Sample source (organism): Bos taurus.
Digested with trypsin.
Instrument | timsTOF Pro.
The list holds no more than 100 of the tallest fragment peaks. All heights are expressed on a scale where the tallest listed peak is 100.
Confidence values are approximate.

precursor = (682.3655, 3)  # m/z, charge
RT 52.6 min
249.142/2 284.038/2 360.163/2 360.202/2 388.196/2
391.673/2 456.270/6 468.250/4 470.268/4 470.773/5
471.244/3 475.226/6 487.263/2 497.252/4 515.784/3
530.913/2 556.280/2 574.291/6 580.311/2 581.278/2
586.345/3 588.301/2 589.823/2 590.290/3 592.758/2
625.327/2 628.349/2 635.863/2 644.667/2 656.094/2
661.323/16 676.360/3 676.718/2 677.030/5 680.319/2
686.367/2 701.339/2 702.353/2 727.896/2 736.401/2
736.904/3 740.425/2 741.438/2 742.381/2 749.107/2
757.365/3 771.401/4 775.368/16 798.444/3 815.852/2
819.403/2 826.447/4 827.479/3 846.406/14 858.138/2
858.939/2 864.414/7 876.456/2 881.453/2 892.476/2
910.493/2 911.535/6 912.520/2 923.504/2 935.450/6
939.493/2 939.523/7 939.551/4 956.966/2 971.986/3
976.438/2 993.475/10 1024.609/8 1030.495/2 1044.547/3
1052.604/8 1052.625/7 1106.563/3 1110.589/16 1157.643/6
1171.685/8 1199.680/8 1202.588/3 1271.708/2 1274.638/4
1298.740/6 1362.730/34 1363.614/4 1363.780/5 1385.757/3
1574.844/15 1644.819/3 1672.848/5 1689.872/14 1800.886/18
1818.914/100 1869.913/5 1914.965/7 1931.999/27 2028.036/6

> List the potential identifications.
1) IIEDLRAQIFANSVDNAR (99%)

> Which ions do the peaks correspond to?
360.202 y3
470.268 b8²⁺
470.773 b8²⁺ iso1
471.244 b4
475.226 y4
556.280 y5-H2O
574.291 y5
635.863 b11²⁺
644.667 y17³⁺
661.323 y6
676.360 precursor-H2O³⁺
736.401 b13²⁺
736.904 b13²⁺ iso1
740.425 b6
757.365 y7-H2O
775.368 y7
846.406 y8
911.535 a8
939.523 b8
993.475 y9
1052.604 b9
1106.563 y10
1171.685 a10
1199.680 b10
1574.844 y14
1672.848 y15-NH3
1689.872 y15
1800.886 y16-H2O
1818.914 y16
1914.965 y17-NH3
1931.999 y17